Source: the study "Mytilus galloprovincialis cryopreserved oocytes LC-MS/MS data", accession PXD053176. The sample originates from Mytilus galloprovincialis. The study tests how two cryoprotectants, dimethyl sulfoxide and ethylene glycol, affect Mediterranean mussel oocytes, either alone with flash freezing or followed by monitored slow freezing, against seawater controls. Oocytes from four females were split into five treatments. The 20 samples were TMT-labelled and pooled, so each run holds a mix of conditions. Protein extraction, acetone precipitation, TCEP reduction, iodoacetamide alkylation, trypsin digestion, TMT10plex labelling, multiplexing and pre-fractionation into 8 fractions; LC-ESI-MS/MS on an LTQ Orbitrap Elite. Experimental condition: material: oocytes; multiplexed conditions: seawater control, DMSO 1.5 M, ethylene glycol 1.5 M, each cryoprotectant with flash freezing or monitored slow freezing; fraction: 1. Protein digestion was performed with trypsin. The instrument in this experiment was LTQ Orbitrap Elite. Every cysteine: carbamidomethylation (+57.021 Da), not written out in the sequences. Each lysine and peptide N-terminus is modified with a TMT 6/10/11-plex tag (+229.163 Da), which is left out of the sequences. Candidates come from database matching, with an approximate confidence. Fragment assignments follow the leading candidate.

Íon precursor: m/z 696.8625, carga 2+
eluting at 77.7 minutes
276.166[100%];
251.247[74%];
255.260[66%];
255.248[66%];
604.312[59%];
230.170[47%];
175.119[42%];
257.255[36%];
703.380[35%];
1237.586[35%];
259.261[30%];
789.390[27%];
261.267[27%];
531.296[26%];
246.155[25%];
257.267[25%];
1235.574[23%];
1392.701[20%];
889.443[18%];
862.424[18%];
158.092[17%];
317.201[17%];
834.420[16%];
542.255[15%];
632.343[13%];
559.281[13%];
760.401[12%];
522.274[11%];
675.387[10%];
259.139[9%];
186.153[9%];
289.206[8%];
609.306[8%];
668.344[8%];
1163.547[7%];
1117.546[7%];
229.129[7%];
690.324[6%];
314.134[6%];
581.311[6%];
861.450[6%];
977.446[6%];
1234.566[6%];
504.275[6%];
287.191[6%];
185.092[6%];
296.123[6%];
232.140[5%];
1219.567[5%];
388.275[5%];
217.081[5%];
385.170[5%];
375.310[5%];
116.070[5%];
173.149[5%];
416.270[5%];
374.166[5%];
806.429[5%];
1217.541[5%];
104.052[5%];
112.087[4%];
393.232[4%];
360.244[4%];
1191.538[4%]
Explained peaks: [(175.119, "y1 +R"), (276.166, "y2 +T"), (504.275, "y4 +ID"), (862.424, "y8"), (977.446, "y9 +D"), (317.201, "b1 +S"), (416.270, "b2 +V"), (531.296, "b3 +D"), (632.343, "b4 +T"), (703.380, "b5 +A"), (760.401, "b6 +G"), (889.443, "b7 +E"), (1117.546, "b9 +ID"), (158.092, "y1-NH3"), (259.139, "y2-NH3"), (374.166, "y3-NH3"), (289.206, "a1"), (388.275, "a2"), (675.387, "a5"), (861.450, "a7"), (112.087, "imm R-NH3"), (230.170, "tag ion")]
Putative peptide: SVDTAGEIDTR, 99%
Formula: C54[13C]4H98N15[15N]O23
Precursor mass error: +0.7 ppm
Matched intensity: 37%
Species: Mytilus galloprovincialis